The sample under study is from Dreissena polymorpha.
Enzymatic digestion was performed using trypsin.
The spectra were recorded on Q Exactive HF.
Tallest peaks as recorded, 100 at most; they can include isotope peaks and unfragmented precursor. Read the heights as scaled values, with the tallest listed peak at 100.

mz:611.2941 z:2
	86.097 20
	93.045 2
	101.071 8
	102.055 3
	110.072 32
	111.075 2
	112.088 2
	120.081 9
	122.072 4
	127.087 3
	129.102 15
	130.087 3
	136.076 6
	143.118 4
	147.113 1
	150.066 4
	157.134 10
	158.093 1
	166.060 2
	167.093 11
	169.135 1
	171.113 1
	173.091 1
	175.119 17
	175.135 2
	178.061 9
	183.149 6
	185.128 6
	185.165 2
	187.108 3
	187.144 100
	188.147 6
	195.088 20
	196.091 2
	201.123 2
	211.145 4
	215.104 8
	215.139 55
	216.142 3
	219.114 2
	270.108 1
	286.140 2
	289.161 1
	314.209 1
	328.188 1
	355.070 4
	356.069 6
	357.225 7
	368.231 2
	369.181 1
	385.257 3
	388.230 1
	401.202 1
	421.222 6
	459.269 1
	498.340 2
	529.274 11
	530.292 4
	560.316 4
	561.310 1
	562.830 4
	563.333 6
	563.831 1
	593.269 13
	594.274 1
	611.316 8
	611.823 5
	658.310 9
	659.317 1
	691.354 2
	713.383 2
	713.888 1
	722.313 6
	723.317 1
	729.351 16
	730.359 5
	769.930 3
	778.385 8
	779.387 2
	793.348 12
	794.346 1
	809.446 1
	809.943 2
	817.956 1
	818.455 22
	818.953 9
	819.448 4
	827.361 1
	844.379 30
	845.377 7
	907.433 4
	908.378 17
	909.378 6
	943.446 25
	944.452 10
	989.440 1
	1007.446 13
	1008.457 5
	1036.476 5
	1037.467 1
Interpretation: TLVDAEGDVM(ox)R (secure, 99%)
Mods: oxidation on M10 | Chemical formula: C49H84N14O20S | Matched intensity: 59% | Bond coverage: 7 of 10 | Species: Dreissena polymorpha | Measured neutral mass: 1220.574 Da | Order taken from the database: T1-L2, G7-D8, V9-M10
Fragment annotation:
immonium L/I	86.097
immonium E	102.055
immonium R-NH3	112.088
y1-NH3	158.093
y1	175.119
VD-CO internal	187.108
a2	187.144
a2 13C	188.147
VD internal	215.104
b2	215.139
b2 13C	216.142
VDA internal	286.140
b3	314.209
LVD internal	328.188
y3-CH4SO	357.225
y3	421.222
y5-CH4SO	529.274
y5	593.269
y5 13C	594.274
y6-CH4SO	658.310
y6-CH4SO 13C	659.317
y6	722.313
y6 13C	723.317
y7-CH4SO	729.351
y7-CH4SO 13C	730.359
y7	793.348
y7 13C	794.346
y8-CH4SO	844.379
y8-CH4SO 13C	845.377
y8	908.378
y8 13C	909.378
y9-CH4SO	943.446
y9-CH4SO 13C	944.452
y9-H2O	989.440
y9	1007.446
y9 13C	1008.457